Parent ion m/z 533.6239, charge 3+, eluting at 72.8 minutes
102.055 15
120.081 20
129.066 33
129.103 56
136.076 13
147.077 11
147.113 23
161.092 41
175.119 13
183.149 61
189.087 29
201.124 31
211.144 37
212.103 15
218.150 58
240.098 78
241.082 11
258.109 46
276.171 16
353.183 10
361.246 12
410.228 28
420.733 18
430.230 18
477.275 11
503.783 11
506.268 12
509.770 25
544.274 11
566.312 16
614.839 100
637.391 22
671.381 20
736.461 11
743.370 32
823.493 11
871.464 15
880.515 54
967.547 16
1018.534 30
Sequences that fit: {"EQLPIFKAQNPDAK": "secure, 99%"}
Mods: none
Mass error: +2.2 ppm
Share of listed intensity explained: 71%
Protein: Transcription factor A, mitochondrial (TFAM, Q00059)
Explained peaks: y(1)+ +K at 147.113 | y(2)+ +A at 218.150 | y(4)+ +PD at 430.230 | y(5)+ +N at 544.274 | y(7)+ +AQ at 743.370 | y(8)+ +K at 871.464 | y(9)+ +F at 1018.534 | y(9)++ at 509.770 | y(10)++ +I at 566.312 | y(11)++ +P at 614.839 | y(11)+++ at 410.228 | y(12)++ +L at 671.381 | b(2)+ +EQ at 258.109 | y(1)-H2O+ at 129.103 | y(2)-NH3+ at 201.124 | b(2)-H2O+ at 240.098 | b(2)-NH3+ at 241.082 | b(3)-H2O+ at 353.183 | a(1)+ at 102.055 | int(LP-CO) at 183.149 | int(LP) at 211.144 | int(NP) at 212.103 | int(FK) at 276.171 | immonium F at 120.081

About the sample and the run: Origin (species): Homo sapiens. Recorded for this sample: strain: K562; material: cytoplasmic fraction; extract: total protein; method: nanoLC-MS/MS Q Exactive Plus, data-dependent. Digestion was done with trypsin. Acquired with HCD fragmentation.